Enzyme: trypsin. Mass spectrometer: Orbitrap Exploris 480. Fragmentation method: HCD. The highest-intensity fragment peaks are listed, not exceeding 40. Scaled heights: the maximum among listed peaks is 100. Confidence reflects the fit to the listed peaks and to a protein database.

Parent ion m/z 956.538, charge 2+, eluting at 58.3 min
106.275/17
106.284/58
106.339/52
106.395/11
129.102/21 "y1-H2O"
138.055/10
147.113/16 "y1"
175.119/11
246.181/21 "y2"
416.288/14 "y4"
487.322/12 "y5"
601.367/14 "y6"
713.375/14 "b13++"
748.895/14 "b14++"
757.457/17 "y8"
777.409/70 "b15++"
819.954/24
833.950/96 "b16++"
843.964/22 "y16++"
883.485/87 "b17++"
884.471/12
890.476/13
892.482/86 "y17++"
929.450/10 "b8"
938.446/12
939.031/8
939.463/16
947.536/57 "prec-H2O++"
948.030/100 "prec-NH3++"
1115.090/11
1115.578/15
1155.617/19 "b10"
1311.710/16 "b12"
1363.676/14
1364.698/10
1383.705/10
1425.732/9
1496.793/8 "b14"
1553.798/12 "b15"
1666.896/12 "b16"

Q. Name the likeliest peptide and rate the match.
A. KPGMTREELIGVNAGIVK
Chance of being right: 0.99

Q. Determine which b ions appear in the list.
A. b8, b10, b12, b13, b14, b15, b16 and b17.

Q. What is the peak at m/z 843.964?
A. The identity of the m/z 843.964 peak is y16++: the last 16 residues (GMTREELIGVNAGIVK), charge 2+.

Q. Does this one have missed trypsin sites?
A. Missed cleavages: 1; C-terminal to R6.